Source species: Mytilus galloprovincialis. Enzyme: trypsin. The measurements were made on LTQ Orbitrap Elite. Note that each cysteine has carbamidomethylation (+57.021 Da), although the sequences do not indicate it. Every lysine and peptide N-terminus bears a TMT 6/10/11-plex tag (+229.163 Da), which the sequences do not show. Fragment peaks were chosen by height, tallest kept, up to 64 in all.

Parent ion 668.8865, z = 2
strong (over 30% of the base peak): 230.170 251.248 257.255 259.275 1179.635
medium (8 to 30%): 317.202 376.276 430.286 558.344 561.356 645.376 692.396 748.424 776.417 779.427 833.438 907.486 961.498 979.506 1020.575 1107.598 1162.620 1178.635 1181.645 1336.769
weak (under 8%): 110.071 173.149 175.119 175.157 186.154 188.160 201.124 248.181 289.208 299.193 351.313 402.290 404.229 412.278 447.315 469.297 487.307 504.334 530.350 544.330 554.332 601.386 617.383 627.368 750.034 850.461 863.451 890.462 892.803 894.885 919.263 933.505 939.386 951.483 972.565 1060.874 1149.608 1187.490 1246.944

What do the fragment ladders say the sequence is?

Neutral mass 1335.758 Da (precursor m/z 668.8865, 2+).

y ladder from the C-terminus, baseline water + proton = 19.018:
y1 376.276: +357.258 = K(+229.16)
y2 504.334: +128.058 = Q
y3 561.356: +57.022 = G
y4 692.396: +131.040 = M
y5 779.427: +87.031 = S
y6 907.486: +128.059 = Q
y7 1020.575: +113.089 = L/I
Taking the last y ion from MH+ leaves 316.19 = S with the terminal +229.16

Series: b; read from: N-terminus; start: a proton (1.007):
b1 317.202: +316.195 = S with the terminal +229.16
b2 430.286: +113.084 = L/I
b3 558.344: +128.058 = Q
b4 645.376: +87.032 = S
b5 776.417: +131.041 = M
b6 833.438: +57.021 = G
b7 961.498: +128.060 = Q
Difference between MH+ less water and the last b ion: 357.26 = K(+229.16)

For the matched peptide, SLQSMGQK, the calculated mass is 1335.759 Da. The mass differences alone cannot distinguish L from I.

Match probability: 0.99
Peak assignments: 230.170 [whole tag] | 289.208 [a1] | 317.202 [b1] | 376.276 [y1] | 402.290 [a2] | 412.278 [b2-H2O] | 430.286 [b2] | 487.307 [y2-NH3] | 504.334 [y2] | 530.350 [a3] | 544.330 [y3-NH3] | 558.344 [b3] | 561.356 [y3] | 617.383 [a4] | 627.368 [b4-H2O] | 645.376 [b4] | 692.396 [y4] | 748.424 [a5] | 776.417 [b5] | 779.427 [y5] | 833.438 [b6] | 890.462 [y6-NH3] | 907.486 [y6] | 933.505 [a7] | 961.498 [b7] | 1020.575 [y7] | 1336.769 [precursor]